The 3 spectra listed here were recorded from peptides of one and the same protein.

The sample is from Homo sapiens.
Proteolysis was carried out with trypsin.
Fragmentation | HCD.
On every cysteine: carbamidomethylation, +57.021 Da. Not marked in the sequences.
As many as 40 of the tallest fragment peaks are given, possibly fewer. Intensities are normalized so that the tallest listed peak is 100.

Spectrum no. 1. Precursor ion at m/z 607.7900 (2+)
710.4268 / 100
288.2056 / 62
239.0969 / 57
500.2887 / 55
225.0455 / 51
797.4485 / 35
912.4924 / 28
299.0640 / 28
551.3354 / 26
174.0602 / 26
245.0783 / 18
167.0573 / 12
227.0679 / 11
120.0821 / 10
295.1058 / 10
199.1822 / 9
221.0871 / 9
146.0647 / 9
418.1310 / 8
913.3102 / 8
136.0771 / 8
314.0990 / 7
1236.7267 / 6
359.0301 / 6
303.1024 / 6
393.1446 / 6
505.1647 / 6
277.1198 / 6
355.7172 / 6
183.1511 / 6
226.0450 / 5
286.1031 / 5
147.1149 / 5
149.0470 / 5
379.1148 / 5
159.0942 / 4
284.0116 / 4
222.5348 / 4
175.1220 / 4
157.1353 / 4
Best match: [Acetyl]-MEDSPLPDLR
Estimated probability: 0.90
Ions assigned: 146.0647 [a1+], 174.0602 [b1+], 175.1220 [y1+], 227.0679 [ED-H2O internal], 245.0783 [ED internal], 288.2056 [y2+], 303.1024 [b2+], 355.7172 [y6++], 418.1310 [b3+], 500.2887 [y4+], 505.1647 [b4+], 710.4268 [y6+], 912.4924 [y8+]

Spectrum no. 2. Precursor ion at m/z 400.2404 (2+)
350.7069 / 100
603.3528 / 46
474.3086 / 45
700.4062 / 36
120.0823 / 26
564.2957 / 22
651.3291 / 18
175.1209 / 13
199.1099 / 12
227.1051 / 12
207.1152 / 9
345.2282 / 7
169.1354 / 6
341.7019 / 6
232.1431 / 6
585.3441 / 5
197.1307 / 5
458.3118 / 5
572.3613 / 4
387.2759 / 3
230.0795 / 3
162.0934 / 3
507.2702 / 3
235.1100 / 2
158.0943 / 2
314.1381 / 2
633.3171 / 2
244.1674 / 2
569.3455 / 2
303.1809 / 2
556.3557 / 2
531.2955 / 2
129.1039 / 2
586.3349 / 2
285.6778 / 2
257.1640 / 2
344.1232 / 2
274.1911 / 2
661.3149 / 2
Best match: VPESLVR
Estimated probability: 0.99
Ions assigned: 158.0943 [y1-NH3+], 169.1354 [a2+], 175.1209 [y1+], 197.1307 [b2+], 199.1099 [PE-CO internal], 227.1051 [PE internal], 257.1640 [y2-NH3+], 274.1911 [y2+], 314.1381 [PES internal], 341.7019 [y6-H2O++], 350.7069 [y6++], 387.2759 [y3+], 474.3086 [y4+], 585.3441 [y5-H2O+], 603.3528 [y5+], 700.4062 [y6+]

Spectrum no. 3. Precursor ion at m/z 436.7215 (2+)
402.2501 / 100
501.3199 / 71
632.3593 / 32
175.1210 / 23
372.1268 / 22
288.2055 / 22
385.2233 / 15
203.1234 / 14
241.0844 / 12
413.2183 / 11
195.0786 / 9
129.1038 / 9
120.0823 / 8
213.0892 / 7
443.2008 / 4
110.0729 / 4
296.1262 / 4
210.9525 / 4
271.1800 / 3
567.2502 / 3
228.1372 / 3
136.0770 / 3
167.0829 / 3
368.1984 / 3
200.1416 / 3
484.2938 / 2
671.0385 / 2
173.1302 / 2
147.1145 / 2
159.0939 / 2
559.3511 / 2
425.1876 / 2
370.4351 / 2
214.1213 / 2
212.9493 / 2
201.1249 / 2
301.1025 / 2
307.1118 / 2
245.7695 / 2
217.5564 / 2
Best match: [Gln->pyro-Glu]-QEMVNLR
Estimated probability: 0.99
Ions assigned: 175.1210 [y1+], 200.1416 [NL-CO internal], 213.0892 [a2+], 214.1213 [VN internal], 228.1372 [NL internal], 241.0844 [b2+], 271.1800 [y2-NH3+], 288.2055 [y2+], 372.1268 [b3+], 385.2233 [y3-NH3+], 402.2501 [y3+], 484.2938 [y4-NH3+], 501.3199 [y4+], 632.3593 [y5+]

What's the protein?
Leucine rich adaptor protein 1-like (LURAP1L, Q8IV03).

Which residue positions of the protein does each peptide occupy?
MEDSPLPDLR (1-10), VPESLVR (20-26), QEMVNLR (102-108).

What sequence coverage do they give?
Covered residues: 24/228 (11%).